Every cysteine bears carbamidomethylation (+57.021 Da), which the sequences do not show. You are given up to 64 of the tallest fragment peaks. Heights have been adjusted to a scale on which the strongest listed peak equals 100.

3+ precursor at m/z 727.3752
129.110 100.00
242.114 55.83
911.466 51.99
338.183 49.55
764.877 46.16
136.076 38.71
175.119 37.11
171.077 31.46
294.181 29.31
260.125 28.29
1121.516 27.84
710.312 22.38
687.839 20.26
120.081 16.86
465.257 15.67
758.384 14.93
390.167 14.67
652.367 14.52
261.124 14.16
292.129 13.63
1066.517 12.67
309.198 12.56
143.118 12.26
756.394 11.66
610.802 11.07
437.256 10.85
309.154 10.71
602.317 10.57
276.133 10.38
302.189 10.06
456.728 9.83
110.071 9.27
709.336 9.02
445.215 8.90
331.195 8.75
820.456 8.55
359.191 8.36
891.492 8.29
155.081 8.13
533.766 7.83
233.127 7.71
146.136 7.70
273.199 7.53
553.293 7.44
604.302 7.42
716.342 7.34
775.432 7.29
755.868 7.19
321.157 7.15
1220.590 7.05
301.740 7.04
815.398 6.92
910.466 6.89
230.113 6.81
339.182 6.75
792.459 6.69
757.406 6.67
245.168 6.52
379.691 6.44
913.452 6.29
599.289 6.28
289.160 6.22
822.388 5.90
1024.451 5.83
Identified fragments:
b3-H2O: 242.114
y21 2+: 911.466
y18 2+: 764.877
y1: 175.119
b2-H2O: 171.077
int(VPP): 294.181
b3: 260.125
y16 2+: 687.839
y8: 758.384
b7: 652.367
y12: 1066.517
y14 2+: 610.802
int(PGPG): 309.154
y10 2+: 456.728
a4: 331.195
b4: 359.191
y12 2+: 533.766
b6: 553.293
y6: 604.302
y17 2+: 716.342
y18-H2O 2+: 755.868
y14: 1220.590
y9: 815.398
y8 2+: 379.691
Match: STAVPPVPGPGPGPGPGPGPGSTSR
Confidence in the match: secure, 99%
Modified residues: none | Chemical formula: C95H150N28O31 | Calculated mass: 2179.1022 Da | Precursor mass error: +0.7 ppm | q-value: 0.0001 | Order not shown by the fragments: S1-A3, P10-G11, P12-G13, P14-G15, P18-G19, P20-S24

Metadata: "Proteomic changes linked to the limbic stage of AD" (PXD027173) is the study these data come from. The biological material was derived from Homo sapiens. The sample: material: brain tissue, entorhinal cortex; clinical group: Alzheimer's disease (Braak stage III-IV); extract: NAS-d3 chemical acetylation, unenriched peptides (global proteome and acetylome). The proteins had been digested by trypsin. The spectra come from Q Exactive HF, and fragmentation was by HCD.